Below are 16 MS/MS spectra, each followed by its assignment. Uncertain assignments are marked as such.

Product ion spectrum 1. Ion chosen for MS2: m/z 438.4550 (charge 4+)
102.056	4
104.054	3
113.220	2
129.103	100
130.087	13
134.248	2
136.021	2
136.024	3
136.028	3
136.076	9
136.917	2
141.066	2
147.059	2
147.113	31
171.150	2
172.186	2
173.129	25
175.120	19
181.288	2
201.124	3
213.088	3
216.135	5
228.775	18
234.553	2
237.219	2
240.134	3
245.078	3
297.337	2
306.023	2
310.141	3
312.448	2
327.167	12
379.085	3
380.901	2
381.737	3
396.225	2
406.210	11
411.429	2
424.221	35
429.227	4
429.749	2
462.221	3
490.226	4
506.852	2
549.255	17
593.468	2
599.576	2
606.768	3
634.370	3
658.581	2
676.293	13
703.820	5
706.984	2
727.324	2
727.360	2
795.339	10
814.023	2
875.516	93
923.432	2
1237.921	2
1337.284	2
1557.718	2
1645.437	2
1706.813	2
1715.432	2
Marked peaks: nothing assigned
Peptide call: no peptide assigned
Precursor neutral mass: 1749.791 Da

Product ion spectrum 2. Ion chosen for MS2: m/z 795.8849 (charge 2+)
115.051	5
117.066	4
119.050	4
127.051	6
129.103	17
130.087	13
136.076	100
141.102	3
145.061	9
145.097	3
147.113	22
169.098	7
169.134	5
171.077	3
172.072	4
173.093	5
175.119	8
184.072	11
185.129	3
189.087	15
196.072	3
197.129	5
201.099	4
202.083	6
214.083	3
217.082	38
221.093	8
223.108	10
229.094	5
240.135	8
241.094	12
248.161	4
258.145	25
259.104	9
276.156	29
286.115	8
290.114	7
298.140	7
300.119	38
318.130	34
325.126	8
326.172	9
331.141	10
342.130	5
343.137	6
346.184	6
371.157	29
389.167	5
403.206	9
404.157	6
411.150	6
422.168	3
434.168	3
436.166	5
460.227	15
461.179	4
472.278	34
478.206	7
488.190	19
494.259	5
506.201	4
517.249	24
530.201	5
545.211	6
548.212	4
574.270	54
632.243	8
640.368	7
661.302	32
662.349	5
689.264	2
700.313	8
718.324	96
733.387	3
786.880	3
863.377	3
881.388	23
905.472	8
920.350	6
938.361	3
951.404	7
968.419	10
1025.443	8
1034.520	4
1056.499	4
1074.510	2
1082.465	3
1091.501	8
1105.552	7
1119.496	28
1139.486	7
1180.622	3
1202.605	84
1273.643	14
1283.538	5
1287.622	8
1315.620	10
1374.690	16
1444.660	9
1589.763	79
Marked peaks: nothing assigned
Peptide call: unassigned
Precursor neutral mass: 1589.755 Da

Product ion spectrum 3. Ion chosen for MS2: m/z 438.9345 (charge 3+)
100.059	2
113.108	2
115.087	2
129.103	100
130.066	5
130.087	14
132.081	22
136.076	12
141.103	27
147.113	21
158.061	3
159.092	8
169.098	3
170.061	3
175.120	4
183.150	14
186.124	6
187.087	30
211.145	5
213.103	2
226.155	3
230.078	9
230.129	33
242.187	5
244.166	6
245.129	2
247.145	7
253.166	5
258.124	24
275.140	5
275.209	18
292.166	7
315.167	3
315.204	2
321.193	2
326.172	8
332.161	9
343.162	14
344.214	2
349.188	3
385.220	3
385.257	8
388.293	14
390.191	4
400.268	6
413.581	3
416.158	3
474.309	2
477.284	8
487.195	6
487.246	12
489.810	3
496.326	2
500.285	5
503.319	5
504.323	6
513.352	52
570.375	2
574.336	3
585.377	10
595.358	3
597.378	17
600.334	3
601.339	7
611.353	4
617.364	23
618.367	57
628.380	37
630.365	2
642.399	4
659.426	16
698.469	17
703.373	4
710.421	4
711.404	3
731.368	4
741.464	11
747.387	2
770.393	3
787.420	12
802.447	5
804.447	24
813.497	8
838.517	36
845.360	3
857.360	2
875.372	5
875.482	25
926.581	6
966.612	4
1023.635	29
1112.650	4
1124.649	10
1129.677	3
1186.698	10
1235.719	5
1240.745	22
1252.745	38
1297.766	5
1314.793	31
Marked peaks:
ion	m/z
y1-H2O	129.103
y1-NH3	130.087
Imm-Y	136.076
y1	147.113
y2-H2O	226.155
y2	244.166
a2	321.193
internal PLD	326.172
b2-NH3	332.161
b5++	344.214
b2	349.188
internal DLR	385.220
y3	400.268
b3	477.284
y4-NH3	496.326
y4	513.352
b4	574.336
internal PLDLR	595.358
y5-NH3	611.353
y5	628.380
y6	741.464
b6	802.447
y7	838.517
y8	966.612
y9-NH3	1112.650
y9	1129.677
p	1314.793
Peptide call: K(+57.02)YKPLDLRPK (prob. 0.60); (+57.02)-KYKPLDLRPK (prob. 0.10)
Localization is not certain.
Precursor neutral mass: 1313.782 Da

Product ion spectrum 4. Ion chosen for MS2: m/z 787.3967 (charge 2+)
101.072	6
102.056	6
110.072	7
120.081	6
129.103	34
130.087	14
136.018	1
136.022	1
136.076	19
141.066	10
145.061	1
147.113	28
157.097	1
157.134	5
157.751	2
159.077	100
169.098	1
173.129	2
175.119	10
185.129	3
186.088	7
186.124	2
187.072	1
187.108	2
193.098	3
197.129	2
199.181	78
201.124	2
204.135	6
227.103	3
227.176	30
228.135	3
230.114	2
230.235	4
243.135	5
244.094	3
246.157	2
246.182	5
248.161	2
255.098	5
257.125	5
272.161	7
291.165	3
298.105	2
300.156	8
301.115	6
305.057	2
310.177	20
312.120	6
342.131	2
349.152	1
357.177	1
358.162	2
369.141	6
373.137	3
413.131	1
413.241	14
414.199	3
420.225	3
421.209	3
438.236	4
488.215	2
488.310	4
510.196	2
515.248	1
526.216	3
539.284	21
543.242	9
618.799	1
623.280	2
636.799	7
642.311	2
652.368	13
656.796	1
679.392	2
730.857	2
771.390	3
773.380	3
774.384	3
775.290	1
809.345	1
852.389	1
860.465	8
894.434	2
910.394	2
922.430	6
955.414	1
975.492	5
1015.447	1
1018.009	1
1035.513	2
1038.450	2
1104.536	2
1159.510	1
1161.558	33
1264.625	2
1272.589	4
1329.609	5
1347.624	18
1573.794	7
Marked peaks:
ion	m/z
Imm-Q	101.072
Imm-E	102.056
Imm-H	110.072
y1-H2O	129.103
y1-NH3	130.087
Imm-Y	136.076
y1	147.113
internal GE-CO	159.077
internal GE	187.072
a2	199.181
b2	227.176
internal TQ	230.114
internal E(+57.02)G	244.094
internal LE(+57.02)-CO	272.161
internal LE(+57.02)	300.156
y2	310.177
internal LE(+57.02)G	357.177
internal E(+57.02)GE	373.137
b3	413.241
y3-H2O	420.225
y3-NH3	421.209
y3	438.236
y4	539.284
y5	652.368
y12++	730.857
y7	860.465
a8	894.434
b8	922.430
y8	975.492
b9	1035.513
y9	1104.536
y10	1161.558
b11	1264.625
y11-H2O	1329.609
y11	1347.624
p	1573.794
Peptide call: LLE(+57.02)GEDAHLTQYK (prob. 0.75)
Precursor neutral mass: 1572.779 Da

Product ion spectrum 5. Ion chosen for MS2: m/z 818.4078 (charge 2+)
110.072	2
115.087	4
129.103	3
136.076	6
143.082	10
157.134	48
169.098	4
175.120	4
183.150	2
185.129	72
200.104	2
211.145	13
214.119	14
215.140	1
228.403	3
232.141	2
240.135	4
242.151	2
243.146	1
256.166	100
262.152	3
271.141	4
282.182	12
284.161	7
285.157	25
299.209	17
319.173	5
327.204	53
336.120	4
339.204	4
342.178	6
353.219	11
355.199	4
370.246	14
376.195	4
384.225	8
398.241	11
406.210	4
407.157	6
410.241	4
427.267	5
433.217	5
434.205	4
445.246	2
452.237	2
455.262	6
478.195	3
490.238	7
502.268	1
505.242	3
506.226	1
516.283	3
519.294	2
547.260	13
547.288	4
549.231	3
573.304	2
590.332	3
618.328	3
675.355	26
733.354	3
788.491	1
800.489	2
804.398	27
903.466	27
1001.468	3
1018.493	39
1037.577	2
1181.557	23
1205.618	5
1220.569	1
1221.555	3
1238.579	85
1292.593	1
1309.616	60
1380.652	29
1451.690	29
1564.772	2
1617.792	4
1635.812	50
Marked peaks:
ion	m/z
internal AA-CO	115.087
Imm-Y	136.076
internal AA	143.082
a2	157.134
y1	175.120
b2	185.129
internal AAG	200.104
internal AAA	214.119
b3	256.166
y2	262.152
internal AAAG	271.141
a4	299.209
b4	327.204
internal GYD	336.120
a5	370.246
y3	376.195
b5	398.241
internal AGYD	407.157
a6	427.267
y7++	452.237
b6	455.262
y4	490.238
a7	590.332
b7	618.328
y5	675.355
b8	733.354
y6	804.398
y7	903.466
y8-NH3	1001.468
y8	1018.493
y9	1181.557
y10-H2O	1220.569
y10-NH3	1221.555
y10	1238.579
y11-NH3	1292.593
y11	1309.616
y12	1380.652
y13	1451.690
y14	1564.772
p	1635.812
Peptide call: ALAAAGYDVEK(+57.02)NNSR (prob. 0.65)
Precursor neutral mass: 1634.801 Da

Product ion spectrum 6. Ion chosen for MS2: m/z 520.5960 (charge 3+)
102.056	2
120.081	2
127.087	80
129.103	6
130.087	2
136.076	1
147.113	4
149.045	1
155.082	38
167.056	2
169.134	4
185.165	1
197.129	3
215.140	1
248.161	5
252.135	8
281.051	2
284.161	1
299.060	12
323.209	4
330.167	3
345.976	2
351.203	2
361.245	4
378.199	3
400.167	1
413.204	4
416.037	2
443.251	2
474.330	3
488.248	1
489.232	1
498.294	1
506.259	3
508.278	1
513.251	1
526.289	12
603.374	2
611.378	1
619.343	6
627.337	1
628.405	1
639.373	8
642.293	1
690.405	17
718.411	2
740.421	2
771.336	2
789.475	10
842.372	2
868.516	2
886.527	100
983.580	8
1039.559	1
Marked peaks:
ion	m/z
Imm-E	102.056
y1-H2O	129.103
y1-NH3	130.087
y1	147.113
y4	378.199
b3	400.167
y5-H2O	488.248
y5-NH3	489.232
y5	506.259
b4	513.251
y6	619.343
b5	642.293
y7	718.411
b6	771.336
b7	842.372
Peptide call: C(+71.04)PQIEEAVIQSGSK (prob. 0.35)
Precursor neutral mass: 1558.766 Da

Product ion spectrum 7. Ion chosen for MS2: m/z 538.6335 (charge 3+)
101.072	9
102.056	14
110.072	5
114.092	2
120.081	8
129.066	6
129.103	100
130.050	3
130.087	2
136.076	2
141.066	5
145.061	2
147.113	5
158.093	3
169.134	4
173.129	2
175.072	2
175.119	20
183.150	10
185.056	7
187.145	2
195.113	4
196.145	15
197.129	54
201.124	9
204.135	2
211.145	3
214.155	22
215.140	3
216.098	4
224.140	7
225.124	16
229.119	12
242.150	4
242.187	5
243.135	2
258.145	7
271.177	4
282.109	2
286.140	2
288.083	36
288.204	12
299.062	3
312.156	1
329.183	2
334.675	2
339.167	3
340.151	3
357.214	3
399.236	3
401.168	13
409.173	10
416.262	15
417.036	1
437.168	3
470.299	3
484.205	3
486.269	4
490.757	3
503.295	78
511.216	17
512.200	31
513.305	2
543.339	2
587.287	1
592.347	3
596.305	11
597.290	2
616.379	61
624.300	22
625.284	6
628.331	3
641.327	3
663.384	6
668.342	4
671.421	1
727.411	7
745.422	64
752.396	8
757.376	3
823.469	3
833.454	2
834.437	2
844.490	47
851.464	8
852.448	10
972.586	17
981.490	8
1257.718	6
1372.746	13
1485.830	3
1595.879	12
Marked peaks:
ion	m/z
a1	101.072
Imm-E	102.056
y1-NH3	158.093
internal LS-CO	173.129
y1	175.119
internal LS	201.124
a2	214.155
internal EL-CO	215.140
internal SQ	216.098
b2-H2O	224.140
b2-NH3	225.124
internal LD	229.119
b2	242.150
internal LK	242.187
internal EL	243.135
internal D(+57.02)L-CO	258.145
y2-NH3	271.177
internal D(+57.02)L	286.140
internal DD(+57.02)	288.083
y2	288.204
a3	329.183
b3-H2O	339.167
b3-NH3	340.151
internal KVE	357.214
y3-NH3	399.236
internal LDD(+57.02)	401.168
y3	416.262
internal LKVE	470.299
y4-NH3	486.269
b8-H2O++	490.757
y4	503.295
b4-H2O	511.216
b4-NH3	512.200
internal D(+57.02)LKV	513.305
y9++	543.339
y5	616.379
b5-H2O	624.300
b5-NH3	625.284
y6-H2O	727.411
y6	745.422
b6-H2O	752.396
y7	844.490
b7-H2O	851.464
b7-NH3	852.448
y8	972.586
b8-NH3	981.490
y10	1257.718
y11	1372.746
y12	1485.830
Peptide call: QLDD(+57.02)LKVELSQLR (prob. 0.90)
Modified residues: carbamidomethylation on D4; Precursor neutral mass: 1612.879 Da

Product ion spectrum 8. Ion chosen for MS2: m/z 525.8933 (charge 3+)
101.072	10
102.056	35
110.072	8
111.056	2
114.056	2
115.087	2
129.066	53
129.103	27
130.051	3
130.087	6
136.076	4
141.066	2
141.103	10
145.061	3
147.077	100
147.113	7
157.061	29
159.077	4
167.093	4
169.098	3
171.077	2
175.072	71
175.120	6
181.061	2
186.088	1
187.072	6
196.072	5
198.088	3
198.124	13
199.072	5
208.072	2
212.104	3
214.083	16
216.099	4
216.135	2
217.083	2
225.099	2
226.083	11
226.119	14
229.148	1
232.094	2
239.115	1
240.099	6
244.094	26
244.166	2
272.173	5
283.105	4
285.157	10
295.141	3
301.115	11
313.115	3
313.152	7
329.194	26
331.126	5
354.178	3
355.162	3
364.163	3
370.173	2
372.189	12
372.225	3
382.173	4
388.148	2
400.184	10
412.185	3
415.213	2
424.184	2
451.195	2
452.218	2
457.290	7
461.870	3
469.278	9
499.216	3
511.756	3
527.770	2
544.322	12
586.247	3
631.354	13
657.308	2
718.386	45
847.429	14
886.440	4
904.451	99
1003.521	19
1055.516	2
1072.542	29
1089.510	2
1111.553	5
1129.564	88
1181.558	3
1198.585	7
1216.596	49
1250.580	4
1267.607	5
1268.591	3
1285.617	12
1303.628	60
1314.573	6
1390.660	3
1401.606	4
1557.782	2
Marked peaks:
ion	m/z
Imm-E	102.056
internal SG	145.061
a2	147.077
b2-H2O	157.061
internal GE-CO	159.077
b2	175.072
y1	175.120
internal GE	187.072
internal SK-H2O	198.124
internal ES-H2O	199.072
internal SSG-H2O	214.083
internal SK	216.135
internal ES	217.083
y4++	229.148
internal SSG	232.094
b3-H2O	244.094
y2	272.173
y3	329.194
b4-H2O	331.126
b5-H2O	388.148
y8-H2O++	415.213
y4	457.290
y5	544.322
y6	631.354
y7	718.386
y8	847.429
y9-H2O	886.440
y9	904.451
y10	1003.521
y11-H3PO4	1072.542
y12-H3PO4	1129.564
y13-H3PO4	1216.596
y14-H3PO4	1303.628
y13	1314.573
y15-H3PO4	1390.660
y14	1401.606
Peptide call: SSSSGS(+79.97)VGESSSKGPR (prob. 0.80); SSSS(+79.97)GSVGESSSKGPR (prob. 0.10)
Localization is not certain.
Precursor neutral mass: 1574.658 Da

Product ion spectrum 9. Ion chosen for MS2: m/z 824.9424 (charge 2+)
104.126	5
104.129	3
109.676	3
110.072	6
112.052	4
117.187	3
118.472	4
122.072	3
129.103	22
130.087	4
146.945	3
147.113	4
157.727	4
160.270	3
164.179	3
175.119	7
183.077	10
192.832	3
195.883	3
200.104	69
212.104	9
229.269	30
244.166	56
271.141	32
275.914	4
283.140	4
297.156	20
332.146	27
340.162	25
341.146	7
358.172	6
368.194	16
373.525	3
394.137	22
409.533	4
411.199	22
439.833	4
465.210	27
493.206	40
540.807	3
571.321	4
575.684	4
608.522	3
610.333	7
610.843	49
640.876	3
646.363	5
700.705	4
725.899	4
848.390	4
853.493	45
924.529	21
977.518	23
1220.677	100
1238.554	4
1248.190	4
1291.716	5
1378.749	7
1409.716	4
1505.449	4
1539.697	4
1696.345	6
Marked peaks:
ion	m/z
y1-H2O	129.103
y1-NH3	130.087
y1	147.113
b2-NH3	183.077
b2	200.104
y2	244.166
b3	271.141
internal PAQ	297.156
b4-H2O	340.162
b4-NH3	341.146
b4	358.172
internal APAQ	368.194
b5-H2O	411.199
y6	571.321
internal PK(+57.02)GAQA	610.333
y12++	610.843
y13++	646.363
y8	853.493
y9	924.529
y12	1220.677
y13	1291.716
y14	1378.749
Peptide call: AQASAPAQAPK(+57.02)GAQAPK (prob. 0.65)
Precursor neutral mass: 1647.870 Da

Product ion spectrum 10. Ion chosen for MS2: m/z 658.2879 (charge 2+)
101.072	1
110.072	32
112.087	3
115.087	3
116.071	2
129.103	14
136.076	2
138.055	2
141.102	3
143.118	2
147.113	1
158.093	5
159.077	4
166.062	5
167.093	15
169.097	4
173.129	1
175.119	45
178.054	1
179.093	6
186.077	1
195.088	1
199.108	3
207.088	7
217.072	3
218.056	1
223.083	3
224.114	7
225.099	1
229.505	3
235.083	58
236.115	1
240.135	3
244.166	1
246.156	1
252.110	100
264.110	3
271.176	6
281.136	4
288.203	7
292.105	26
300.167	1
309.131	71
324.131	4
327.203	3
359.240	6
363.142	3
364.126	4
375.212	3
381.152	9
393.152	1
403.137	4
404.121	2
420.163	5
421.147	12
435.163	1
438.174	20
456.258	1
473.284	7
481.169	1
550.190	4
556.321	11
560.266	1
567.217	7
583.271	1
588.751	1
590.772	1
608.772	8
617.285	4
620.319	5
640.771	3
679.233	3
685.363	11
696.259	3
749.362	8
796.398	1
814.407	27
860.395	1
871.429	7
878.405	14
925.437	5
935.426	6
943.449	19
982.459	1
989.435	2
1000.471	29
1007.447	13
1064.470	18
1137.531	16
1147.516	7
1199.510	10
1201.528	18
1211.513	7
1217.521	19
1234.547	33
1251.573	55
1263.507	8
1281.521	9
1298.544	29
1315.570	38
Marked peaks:
ion	m/z
Imm-H	110.072
Imm-R-NH3	112.087
y1-NH3	158.093
y1	175.119
y2-NH3	271.176
a2	281.136
y2	288.203
b2-NH3	292.105
b2	309.131
y3	359.240
b3-H2O	420.163
b3-NH3	421.147
b3	438.174
y4-NH3	456.258
y4	473.284
b4-NH3	550.190
y5-CH4SO	556.321
b4	567.217
y5	620.319
b5-NH3	679.233
y6-CH4SO	685.363
b5	696.259
y6	749.362
y7-CH4SO	814.407
y7-H2O	860.395
y7	878.405
y8-CH4SO	943.449
y8-H2O	989.435
y8	1007.447
y9-CH4SO	1137.531
y9	1201.528
p	1315.570
Peptide call: NH(+57.02)EEEM(+15.99)NALR (prob. 0.70)
Precursor neutral mass: 1314.561 Da

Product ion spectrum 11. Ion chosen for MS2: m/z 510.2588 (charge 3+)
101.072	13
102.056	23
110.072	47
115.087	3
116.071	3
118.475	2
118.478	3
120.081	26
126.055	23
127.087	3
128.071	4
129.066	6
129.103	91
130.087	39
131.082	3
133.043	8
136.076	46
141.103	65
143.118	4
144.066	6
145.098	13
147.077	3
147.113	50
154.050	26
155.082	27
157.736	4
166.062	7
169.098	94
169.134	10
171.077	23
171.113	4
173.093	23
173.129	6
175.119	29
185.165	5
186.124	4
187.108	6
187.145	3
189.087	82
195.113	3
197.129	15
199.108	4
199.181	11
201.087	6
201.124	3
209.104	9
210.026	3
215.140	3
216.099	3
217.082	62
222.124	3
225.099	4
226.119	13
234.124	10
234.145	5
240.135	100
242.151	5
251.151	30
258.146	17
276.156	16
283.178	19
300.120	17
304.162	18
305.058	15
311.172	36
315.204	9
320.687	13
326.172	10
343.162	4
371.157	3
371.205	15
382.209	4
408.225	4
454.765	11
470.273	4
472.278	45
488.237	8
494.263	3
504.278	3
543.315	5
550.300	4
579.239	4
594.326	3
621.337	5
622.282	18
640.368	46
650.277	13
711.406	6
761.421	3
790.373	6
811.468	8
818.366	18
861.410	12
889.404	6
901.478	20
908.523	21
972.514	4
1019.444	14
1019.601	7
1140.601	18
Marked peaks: nothing assigned
Peptide call: unidentified
Precursor neutral mass: 1527.755 Da

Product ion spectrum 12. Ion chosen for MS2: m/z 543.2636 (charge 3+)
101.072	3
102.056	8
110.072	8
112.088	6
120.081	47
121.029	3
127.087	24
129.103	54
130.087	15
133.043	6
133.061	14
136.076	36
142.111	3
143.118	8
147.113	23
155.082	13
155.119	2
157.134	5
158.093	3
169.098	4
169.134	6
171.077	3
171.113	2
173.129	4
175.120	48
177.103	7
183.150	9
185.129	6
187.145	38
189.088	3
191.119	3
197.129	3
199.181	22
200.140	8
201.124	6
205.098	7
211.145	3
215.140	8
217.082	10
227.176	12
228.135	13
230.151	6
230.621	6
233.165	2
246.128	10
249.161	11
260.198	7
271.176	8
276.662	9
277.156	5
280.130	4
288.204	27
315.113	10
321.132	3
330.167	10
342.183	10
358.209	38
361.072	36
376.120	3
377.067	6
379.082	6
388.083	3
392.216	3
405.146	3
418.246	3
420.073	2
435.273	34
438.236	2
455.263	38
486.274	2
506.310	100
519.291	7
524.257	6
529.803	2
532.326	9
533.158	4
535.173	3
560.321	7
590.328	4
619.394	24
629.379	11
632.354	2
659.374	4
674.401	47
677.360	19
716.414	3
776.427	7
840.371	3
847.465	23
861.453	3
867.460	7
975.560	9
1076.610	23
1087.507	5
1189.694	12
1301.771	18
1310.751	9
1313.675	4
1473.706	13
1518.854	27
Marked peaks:
ion	m/z
a2	127.087
y1-H2O	129.103
y1-NH3	130.087
Imm-C(cam)	133.043
Imm-Y	136.076
y1	147.113
b2	155.082
y3++	187.145
y2	260.198
b3	315.113
y13+++	524.257
y6	659.374
y9	1087.507
y11	1313.675
y12	1473.706
Peptide call: GPC(+57.02)IIYNEDNGIIK plus a sodium ion in place of a proton (+21.982 Da), site not determined (prob. 0.70)
Precursor neutral mass: 1626.769 Da

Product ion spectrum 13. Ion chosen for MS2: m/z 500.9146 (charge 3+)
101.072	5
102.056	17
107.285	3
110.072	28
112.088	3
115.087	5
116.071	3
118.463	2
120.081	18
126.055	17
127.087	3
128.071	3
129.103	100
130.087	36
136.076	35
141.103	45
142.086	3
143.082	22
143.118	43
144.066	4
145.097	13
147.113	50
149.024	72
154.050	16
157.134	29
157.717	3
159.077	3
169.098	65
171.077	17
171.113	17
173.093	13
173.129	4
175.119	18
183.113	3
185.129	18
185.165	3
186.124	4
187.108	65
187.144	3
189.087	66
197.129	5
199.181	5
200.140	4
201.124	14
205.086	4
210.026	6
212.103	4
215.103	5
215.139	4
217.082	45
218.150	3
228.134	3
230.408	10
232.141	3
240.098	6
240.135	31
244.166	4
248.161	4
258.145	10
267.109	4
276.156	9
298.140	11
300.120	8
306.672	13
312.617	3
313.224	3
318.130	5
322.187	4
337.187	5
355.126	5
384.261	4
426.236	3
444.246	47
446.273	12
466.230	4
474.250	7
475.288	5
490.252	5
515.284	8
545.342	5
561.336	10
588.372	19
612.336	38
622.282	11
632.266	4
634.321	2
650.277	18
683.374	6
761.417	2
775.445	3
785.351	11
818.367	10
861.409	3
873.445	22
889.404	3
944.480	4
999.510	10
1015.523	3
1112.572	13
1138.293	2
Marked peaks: nothing assigned
Peptide call: unassigned
Precursor neutral mass: 1499.722 Da

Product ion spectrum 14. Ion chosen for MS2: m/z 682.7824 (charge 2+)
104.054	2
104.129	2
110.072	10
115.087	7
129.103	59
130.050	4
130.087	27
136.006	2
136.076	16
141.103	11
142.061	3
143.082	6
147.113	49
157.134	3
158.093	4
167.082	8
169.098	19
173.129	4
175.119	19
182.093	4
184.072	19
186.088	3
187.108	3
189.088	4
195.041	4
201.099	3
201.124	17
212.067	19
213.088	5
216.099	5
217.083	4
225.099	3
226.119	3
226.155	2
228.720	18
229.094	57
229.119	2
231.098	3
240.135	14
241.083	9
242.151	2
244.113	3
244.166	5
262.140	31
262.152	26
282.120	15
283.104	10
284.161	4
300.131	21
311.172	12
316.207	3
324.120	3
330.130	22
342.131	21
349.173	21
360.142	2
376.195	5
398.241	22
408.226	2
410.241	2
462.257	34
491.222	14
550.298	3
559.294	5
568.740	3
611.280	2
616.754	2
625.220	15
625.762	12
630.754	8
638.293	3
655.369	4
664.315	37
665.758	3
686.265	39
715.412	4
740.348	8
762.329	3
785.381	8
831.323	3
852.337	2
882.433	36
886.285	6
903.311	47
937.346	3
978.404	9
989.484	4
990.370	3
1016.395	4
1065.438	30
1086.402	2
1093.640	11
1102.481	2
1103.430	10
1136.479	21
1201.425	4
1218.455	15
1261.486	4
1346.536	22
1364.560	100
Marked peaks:
ion	m/z
y1-H2O	129.103
y1-NH3	130.087
Imm-Y	136.076
y1	147.113
a2	201.099
b2-NH3	212.067
b2	229.094
y2	262.140
b3-H2O	282.120
b3-NH3	283.104
b3	300.131
y3	349.173
y4	462.257
y10++	568.740
y11-H2O++	616.754
b6	625.220
y11++	625.762
y6	740.348
b8-NH3	886.285
b8	903.311
y8	978.404
b9	1016.395
y9	1065.438
b10-NH3	1086.402
b10	1103.430
y10	1136.479
b11-NH3	1201.425
b11	1218.455
p	1364.560
Peptide call: NNASTDYDLSDK with a sodium ion in place of a proton (+21.982 Da) (unlocalised) (prob. 0.90)
Precursor neutral mass: 1363.550 Da

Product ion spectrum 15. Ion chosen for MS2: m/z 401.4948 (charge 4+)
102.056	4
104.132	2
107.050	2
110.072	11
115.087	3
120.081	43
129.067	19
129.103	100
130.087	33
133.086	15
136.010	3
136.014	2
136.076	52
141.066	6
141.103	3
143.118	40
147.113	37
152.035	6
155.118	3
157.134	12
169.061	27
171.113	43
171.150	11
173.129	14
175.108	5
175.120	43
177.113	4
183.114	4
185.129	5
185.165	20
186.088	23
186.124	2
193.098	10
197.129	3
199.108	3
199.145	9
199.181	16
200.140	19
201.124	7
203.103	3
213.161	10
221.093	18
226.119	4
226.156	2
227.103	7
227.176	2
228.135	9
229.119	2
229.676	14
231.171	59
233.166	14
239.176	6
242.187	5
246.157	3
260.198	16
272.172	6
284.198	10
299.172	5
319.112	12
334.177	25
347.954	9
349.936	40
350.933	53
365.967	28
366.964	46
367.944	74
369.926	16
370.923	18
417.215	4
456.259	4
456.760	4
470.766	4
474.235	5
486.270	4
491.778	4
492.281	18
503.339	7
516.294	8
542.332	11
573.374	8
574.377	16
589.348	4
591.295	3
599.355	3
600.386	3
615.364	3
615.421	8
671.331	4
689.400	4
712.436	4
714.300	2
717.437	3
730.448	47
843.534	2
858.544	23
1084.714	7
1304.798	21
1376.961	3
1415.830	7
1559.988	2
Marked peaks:
ion	m/z
y1-H2O	129.103
y1-NH3	130.087
Imm-Y	136.076
a2	143.118
y1	147.113
b2	171.113
y2-H2O	242.187
y2	260.198
b3	299.172
internal GYL	334.177
b9-NH3++	486.270
y5	615.421
y6-H2O	712.436
y6	730.448
y7	858.544
y9	1084.714
y11	1304.798
y12-NH3	1415.830
Peptide call: IGQGYLIKDGK(+57.02)LIK (prob. 0.70)
Precursor neutral mass: 1601.950 Da

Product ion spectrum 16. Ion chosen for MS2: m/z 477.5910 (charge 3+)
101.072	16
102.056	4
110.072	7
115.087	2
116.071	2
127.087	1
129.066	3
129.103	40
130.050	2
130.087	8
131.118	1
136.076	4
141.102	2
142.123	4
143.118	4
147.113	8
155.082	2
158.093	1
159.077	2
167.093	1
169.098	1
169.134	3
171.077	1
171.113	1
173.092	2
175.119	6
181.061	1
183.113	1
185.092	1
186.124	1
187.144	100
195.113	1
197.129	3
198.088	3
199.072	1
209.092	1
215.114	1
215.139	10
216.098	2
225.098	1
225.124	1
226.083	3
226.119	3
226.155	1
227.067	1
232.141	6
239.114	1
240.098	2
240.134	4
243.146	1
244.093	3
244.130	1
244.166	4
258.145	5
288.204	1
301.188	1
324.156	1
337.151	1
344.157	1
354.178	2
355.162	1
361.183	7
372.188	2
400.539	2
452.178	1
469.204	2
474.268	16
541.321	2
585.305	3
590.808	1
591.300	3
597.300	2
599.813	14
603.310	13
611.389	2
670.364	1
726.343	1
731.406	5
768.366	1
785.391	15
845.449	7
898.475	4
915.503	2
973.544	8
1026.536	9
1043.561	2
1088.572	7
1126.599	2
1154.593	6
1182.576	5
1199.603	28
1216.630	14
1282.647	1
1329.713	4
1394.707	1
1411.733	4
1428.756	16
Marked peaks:
ion	m/z
Imm-Q	101.072
Imm-E	102.056
y1-NH3	158.093
y1	175.119
a2	187.144
b2-H2O	197.129
b2	215.139
internal QD-CO	216.098
internal KE-H2O	240.134
internal KN	243.146
internal QD	244.093
internal DK	244.130
internal KE	258.145
y2-NH3	344.157
y2	361.183
internal QDK	372.188
y3	474.268
y4-H2O	585.305
y9-H2O++	599.813
y4	603.310
y5	731.406
y6	845.449
y7	973.544
y8	1088.572
y9-NH3	1199.603
y9	1216.630
y10	1329.713
Peptide call: TIQDKNKEIE(+57.02)R (prob. 0.70)
Precursor neutral mass: 1429.751 Da

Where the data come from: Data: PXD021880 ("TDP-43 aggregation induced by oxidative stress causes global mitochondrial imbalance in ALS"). Species: Mus musculus. Protein digestion was performed with trypsin. Tandem mass spectra were obtained on Q Exactive HF. Where isotope peaks gave a fragment's charge, it was converted to its singly charged m/z.